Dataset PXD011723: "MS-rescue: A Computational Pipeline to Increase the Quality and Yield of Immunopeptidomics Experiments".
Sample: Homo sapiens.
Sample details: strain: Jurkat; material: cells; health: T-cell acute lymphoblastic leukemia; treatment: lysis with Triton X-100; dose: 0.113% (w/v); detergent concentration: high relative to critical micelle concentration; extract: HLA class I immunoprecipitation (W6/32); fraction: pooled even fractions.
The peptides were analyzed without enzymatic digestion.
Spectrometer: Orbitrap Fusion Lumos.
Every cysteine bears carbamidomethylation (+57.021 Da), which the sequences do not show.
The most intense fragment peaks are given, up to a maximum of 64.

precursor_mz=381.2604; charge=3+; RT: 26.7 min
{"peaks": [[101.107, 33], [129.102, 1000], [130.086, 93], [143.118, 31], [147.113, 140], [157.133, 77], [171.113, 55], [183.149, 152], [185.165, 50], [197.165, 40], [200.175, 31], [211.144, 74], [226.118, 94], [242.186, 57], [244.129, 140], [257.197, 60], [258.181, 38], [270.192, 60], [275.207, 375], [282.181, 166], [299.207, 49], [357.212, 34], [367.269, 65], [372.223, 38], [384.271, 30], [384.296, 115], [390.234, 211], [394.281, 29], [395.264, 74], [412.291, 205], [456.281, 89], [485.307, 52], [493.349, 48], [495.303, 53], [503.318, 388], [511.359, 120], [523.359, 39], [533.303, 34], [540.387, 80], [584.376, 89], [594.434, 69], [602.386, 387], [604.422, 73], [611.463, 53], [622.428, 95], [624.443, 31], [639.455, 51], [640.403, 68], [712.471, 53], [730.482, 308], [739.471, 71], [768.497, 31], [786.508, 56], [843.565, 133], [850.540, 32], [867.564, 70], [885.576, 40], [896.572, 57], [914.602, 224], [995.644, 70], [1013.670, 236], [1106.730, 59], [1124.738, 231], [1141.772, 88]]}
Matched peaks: 147.113 y1 +K, 275.207 y2 +K, 390.234 y3 +D, 503.318 y4 +I, 602.386 y5 +V, 730.482 y6 +K, 843.565 y7 +I, 914.602 y8 +A, 1013.670 y9 +V, 299.207 b3 +KVA, 412.291 b4 +I, 540.387 b5 +K, 639.455 b6 +V, 867.564 b8 +ID, 129.102 y1-H2O, 130.086 y1-NH3, 257.197 y2-H2O, 258.181 y2-NH3, 372.223 y3-H2O, 485.307 y4-H2O, 584.376 y5-H2O, 712.471 y6-H2O, 211.144 b2-NH3, 282.181 b3-NH3, 394.281 b4-H2O, 395.264 b4-NH3, 523.359 b5-NH3, 622.428 b6-NH3, 850.540 b8-NH3, 101.107 a1, 200.175 a2, 384.296 a4, 611.463 a6, 1141.772 p, 143.118 internal-VA-CO, 171.113 internal-VA, 242.186 internal-IK, 244.129 internal-DK, 357.212 internal-IDK, 456.281 internal-KVID
Top candidate: KVAIKVIDKK [0.99]
Modifications: none
Calculated mass: 1140.7594 Da
Intensity explained: 77%
Bond coverage: 9 of 9
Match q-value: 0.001
From protein: Hormonally up-regulated neu tumor-associated kinase (HUNK, P57058)
Position in protein: 87-96
Species: Homo sapiens